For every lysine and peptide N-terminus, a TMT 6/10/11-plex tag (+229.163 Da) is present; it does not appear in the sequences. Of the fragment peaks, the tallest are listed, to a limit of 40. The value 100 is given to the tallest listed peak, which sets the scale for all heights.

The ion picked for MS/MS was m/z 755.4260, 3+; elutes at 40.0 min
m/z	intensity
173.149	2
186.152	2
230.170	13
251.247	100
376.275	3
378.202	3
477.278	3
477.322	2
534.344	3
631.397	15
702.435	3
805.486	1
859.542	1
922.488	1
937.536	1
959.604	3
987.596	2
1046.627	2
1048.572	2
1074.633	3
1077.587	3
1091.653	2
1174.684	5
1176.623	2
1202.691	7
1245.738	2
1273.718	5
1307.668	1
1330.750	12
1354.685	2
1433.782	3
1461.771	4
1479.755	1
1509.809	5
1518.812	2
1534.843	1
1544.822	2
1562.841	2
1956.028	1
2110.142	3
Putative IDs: {"GTNKGASQAGMTAPGTK": 0.99}
Elemental formula: C87[13C]12H169N24[15N]3O30S
Precursor error: -0.1 ppm
Explained intensity: 36%
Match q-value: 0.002
From protein: Calponin-1 (CNN1, P51911)
Position in protein: 209-225
Organism: Homo sapiens
Neutral mass: 2263.256 Da
Annotated peaks:
| m/z | ion |
|---|---|
| 631.397 | y(4) |
| 230.170 | cleaved tag |
| 1330.750 | b(10) |
| 1202.691 | b(8) |
| 1273.718 | b(9) |
| 1461.771 | b(11) |
| 534.344 | y(3) |
| 1074.633 | b(7) |
| 376.275 | y(1) |
| 702.435 | y(5) |
| 959.604 | a(6) |
| 987.596 | b(6) |
| 1544.822 | b(12)-H2O |
| 1245.738 | a(9) |
| 1562.841 | b(12) |
| 477.322 | y(2) |
| 1534.843 | a(12) |
| 859.542 | b(4) |

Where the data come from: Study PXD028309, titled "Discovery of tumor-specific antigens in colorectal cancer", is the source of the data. The biological source of the sample is Homo sapiens. The sample: material: colon tissue (tumor and matched normal adjacent tissue); clinical group: colorectal cancer patient; extract: MHC class I immunoprecipitation (W6/32); tmt channels: normal adjacent tissue (126) and tumor (127N). Digested with trypsin. The mass spectrometer used for acquisition was Orbitrap Exploris 480.